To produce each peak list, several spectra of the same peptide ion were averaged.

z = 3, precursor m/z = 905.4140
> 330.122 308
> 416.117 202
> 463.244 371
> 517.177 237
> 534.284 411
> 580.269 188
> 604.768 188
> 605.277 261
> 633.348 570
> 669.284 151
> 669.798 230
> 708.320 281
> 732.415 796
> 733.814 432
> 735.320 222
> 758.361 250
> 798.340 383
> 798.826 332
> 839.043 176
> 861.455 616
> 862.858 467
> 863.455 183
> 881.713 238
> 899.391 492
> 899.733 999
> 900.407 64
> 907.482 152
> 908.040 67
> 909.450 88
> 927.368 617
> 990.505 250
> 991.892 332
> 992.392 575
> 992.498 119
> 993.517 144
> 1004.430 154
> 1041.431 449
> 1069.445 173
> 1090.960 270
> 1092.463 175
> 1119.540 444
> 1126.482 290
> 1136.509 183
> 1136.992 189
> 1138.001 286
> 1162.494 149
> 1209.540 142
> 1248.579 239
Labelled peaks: b3 (330.122), y5 (463.244), internal EEEE (517.177), y6 (534.284), b5 (580.269), b10^2 (604.768), b10^2 M+1 (605.277), y7 (633.348), b11^2 (669.284), b11^2 M+1 (669.798), b6 (708.320), y8 (732.415), b12^2 (733.814), b13^2 (798.340), y9 (861.455), b14^2 (862.858), y23^3 (881.713), parent-H2O^3 (899.391), parent-NH3^3 (899.733), b15^2 (927.368), y10 (990.505), b16^2 (991.892), b16^2 M+1 (992.392), b17^2 (1041.431), b18^2 (1090.960), y11 (1119.540), b19^2 (1126.482), y20^2 (1136.509), y20^2 M+1 (1136.992), y12 (1248.579)
Leading candidate: AEEIHQNKEEEEEEEEVVAASSAK
Est. probability: 0.99
PTMs: none; Elemental formula: C111H176N30O49; Calculated monoisotopic mass: 2713.2202 Da; Explained intensity: 79%; Cleavages seen: 15 of 23; Stretches of unproven order: N7-E10, A20-K24

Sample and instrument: Sampled organism(s): Zea mays. The data were collected using CID fragmentation.